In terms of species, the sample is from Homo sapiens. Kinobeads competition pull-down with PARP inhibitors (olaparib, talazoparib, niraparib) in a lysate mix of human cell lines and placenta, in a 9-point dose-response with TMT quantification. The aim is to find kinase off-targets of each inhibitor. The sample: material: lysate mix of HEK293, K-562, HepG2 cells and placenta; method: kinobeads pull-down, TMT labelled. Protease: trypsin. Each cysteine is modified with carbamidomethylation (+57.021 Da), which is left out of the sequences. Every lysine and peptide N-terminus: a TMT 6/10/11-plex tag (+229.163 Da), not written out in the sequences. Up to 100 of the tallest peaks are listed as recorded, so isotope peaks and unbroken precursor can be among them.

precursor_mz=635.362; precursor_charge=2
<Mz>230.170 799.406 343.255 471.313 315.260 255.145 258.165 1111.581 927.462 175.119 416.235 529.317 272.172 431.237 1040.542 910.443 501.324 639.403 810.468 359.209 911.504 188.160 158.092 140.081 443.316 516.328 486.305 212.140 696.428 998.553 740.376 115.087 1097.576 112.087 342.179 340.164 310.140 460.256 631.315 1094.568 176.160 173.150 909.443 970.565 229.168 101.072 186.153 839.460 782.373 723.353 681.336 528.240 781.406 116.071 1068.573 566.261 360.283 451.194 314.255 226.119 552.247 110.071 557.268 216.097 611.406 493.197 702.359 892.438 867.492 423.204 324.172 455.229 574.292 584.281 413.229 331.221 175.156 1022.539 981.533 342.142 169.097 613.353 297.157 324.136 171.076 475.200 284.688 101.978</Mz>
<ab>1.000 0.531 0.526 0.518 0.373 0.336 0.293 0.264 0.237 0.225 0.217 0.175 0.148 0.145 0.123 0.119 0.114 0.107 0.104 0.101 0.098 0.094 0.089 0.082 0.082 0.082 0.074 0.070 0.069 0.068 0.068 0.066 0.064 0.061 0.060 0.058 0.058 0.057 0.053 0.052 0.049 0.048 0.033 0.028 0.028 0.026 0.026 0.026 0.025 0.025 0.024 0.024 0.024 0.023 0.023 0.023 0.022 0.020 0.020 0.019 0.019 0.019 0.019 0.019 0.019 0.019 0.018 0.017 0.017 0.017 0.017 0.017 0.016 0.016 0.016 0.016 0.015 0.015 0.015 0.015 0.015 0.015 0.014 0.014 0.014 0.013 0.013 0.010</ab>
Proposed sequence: IQPAGNTSPR
Confidence: very high
Modifications: only the fixed ones
Intensity explained: 66%
Cleavages seen: 9 of 9
From protein: Casein kinase I isoform epsilon (CSNK1E, P49674)
Stretches of unproven order: none
Assigned peaks: 101.07 imm(Q); 112.09 imm(R-NH3); 158.09 y1-NH3; 169.10 internal PA; 175.12 y1; 216.10 internal NT; 226.12 internal QP; 230.17 intact tag; 255.15 y2-NH3; 272.17 y2; 297.16 internal QPA; 315.26 a1; 340.16 internal PAGN; 342.18 y3-NH3; 343.26 b1; 359.21 y3; 443.32 a2; 455.23 y9-H2O²⁺; 460.26 y4; 471.31 b2; 528.24 internal PAGNTS; 557.27 y5-NH3; 574.29 y5; 611.41 a4; 631.32 y6; 639.40 b4; 696.43 b5; 702.36 y7; 781.41 y8-H2O; 782.37 y8-NH3; 799.41 y8; 810.47 b6; 909.44 y9-H2O; 910.44 y9-NH3; 911.50 b7; 927.46 y9; 981.53 b8-NH3; 998.55 b8